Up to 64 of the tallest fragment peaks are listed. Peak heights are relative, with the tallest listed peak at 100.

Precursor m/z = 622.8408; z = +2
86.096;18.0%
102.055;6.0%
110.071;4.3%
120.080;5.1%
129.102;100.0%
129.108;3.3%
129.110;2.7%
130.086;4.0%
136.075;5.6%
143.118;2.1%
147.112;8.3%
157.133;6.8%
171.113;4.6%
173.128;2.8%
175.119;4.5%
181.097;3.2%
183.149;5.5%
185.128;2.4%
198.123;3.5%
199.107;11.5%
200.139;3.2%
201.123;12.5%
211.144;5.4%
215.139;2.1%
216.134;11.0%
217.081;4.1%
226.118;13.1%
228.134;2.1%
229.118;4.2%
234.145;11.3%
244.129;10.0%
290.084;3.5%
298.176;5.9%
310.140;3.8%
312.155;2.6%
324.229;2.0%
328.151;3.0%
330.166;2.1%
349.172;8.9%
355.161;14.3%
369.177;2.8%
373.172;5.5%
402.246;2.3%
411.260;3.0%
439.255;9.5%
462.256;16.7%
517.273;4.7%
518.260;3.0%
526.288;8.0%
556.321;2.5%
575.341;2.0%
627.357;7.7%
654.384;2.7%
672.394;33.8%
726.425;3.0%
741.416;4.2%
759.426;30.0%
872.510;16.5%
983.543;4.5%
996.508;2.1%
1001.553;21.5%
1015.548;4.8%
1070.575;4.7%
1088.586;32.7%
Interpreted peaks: none made
Possible sequences: no peptide assigned

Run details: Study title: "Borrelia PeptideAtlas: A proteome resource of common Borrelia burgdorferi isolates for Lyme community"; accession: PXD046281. Origin (species): Borreliella burgdorferi. Sample details: run type: fraction series; strain: B31-5A4; extract: total proteome, high pH reversed-phase fractionation; fraction: fraction 10.